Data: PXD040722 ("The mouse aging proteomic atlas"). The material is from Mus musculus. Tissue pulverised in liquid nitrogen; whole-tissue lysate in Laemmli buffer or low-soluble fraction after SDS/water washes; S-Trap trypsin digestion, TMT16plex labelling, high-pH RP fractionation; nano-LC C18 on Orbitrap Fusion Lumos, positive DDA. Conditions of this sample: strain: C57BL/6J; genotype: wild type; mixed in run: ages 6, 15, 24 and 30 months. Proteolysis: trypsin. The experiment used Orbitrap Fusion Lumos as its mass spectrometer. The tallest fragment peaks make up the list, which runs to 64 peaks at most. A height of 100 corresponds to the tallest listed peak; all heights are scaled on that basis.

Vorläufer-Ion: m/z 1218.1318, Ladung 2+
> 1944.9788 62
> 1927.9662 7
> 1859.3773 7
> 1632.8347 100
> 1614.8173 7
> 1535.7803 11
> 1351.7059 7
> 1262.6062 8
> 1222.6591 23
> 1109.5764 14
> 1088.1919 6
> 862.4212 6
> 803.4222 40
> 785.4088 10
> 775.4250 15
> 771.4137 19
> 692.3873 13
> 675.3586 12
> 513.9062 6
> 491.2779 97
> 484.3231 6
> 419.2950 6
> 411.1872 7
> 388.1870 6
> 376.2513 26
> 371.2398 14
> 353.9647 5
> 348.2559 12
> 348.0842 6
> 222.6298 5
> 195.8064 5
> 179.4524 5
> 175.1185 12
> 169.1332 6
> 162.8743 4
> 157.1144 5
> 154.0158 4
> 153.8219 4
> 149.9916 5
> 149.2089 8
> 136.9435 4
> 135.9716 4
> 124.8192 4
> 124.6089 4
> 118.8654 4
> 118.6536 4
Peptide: (tmtpro)-ADPSQPPSELGYTW(kyn)NIPVR
Reliability: highly likely
Mods: a TMTpro tag on the N-terminus and oxidation to kynurenine on W14
Chemical formula: C103[13C]7H168N26[15N]2O34
Calculated mass: 2434.2453 Da
Error: +1.5 ppm
Matched intensity: 78%
Bond coverage: 11 of 18
Organism: Mus musculus
Observed mass: 2434.249 Da
Peaks accounted for:
> 1944.9788 62 = y17
> 1927.9662 7 = y17-NH3
> 1859.3773 7 = n/a
> 1632.8347 100 = y14
> 1614.8173 7 = y14-H2O
> 1535.7803 11 = y13
> 1351.7059 7 = y11
> 1262.6062 8 = n/a
> 1222.6591 23 = y10
> 1109.5764 14 = y9
> 1088.1919 6 = n/a
> 862.4212 6 = n/a
> 803.4222 40 = b5
> 785.4088 10 = b5-H2O
> 775.4250 15 = a5
> 771.4137 19 = y6-NH3
> 692.3873 13 = n/a
> 675.3586 12 = b4
> 513.9062 6 = n/a
> 491.2779 97 = b2
> 484.3231 6 = y4
> 419.2950 6 = n/a
> 411.1872 7 = internal PPSE
> 388.1870 6 = n/a
> 376.2513 26 = b1
> 371.2398 14 = y3
> 353.9647 5 = n/a
> 348.2559 12 = a1
> 348.0842 6 = n/a
> 222.6298 5 = n/a
> 195.8064 5 = n/a
> 179.4524 5 = n/a
> 175.1185 12 = y1
> 169.1332 6 = n/a
> 162.8743 4 = n/a
> 157.1144 5 = n/a
> 154.0158 4 = n/a
> 153.8219 4 = n/a
> 149.9916 5 = n/a
> 149.2089 8 = n/a
> 136.9435 4 = n/a
> 135.9716 4 = n/a
> 124.8192 4 = n/a
> 124.6089 4 = n/a
> 118.8654 4 = n/a
> 118.6536 4 = n/a